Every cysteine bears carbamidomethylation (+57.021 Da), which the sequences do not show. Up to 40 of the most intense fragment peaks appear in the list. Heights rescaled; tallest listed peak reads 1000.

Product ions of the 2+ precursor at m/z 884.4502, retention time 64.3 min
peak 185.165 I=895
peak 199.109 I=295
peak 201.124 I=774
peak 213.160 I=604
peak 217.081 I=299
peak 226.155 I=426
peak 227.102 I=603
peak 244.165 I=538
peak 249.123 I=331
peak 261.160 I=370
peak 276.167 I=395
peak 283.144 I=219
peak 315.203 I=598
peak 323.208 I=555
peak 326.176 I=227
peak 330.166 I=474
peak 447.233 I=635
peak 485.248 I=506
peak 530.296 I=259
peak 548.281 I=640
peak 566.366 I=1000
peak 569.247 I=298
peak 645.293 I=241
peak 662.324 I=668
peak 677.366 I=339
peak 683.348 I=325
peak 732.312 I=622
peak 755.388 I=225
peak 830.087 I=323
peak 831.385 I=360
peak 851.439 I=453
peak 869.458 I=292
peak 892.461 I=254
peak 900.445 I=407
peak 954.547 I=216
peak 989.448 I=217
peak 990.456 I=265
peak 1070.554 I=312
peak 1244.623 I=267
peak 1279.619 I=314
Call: LVEFGDTDTLFTNPAK, probable, 90%
Elemental formula: C80H122N18O27 | Theoretical neutral mass: 1766.8727 Da | Mass error: +7.4 ppm | Explained intensity: 25% | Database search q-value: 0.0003
Annotation:
mz,ion
185.165,a(2)
201.124,y(2)-NH3
213.160,b(2)
315.203,y(3)
330.166,DTL internal
530.296,y(5)
677.366,y(6)
1279.619,y(12)

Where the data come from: The proteins were cleaved with trypsin. Fragmentation by HCD; spectra measured on Q Exactive.